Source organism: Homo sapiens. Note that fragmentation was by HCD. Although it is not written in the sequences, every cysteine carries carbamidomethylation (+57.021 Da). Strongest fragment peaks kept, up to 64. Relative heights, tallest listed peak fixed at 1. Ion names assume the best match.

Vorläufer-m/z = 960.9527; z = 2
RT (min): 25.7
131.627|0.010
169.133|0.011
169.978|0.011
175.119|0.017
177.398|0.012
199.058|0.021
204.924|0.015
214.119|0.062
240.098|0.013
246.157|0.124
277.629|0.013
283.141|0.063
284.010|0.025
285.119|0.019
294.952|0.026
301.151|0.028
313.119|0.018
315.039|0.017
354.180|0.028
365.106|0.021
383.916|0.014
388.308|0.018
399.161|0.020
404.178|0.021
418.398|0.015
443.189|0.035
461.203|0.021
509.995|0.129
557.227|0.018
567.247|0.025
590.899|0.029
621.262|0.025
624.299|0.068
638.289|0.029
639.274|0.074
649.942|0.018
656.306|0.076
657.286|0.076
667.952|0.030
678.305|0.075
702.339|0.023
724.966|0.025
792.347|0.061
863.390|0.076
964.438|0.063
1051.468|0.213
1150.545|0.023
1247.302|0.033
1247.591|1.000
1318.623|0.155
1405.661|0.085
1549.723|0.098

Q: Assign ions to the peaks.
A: 1247.591 y12; 1051.468 y10; 1318.623 y13; 246.157 y2; 1549.723 y16; 1405.661 y14; 657.286 b8-NH3; 863.390 y8; 656.306 b8-H2O; 678.305 y6; 624.299 y12²⁺; 964.438 y9; 283.141 b3-H2O; 214.119 b2; 792.347 y7; 354.180 b4-H2O; 301.151 b3; 1150.545 y11; 175.119 y1

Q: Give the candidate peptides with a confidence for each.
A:
  VNSAGSSAPVSTANSTEDAR (almost certain)

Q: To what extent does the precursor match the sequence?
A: The mass error is +4.6 ppm, as the calculated m/z is 960.9483.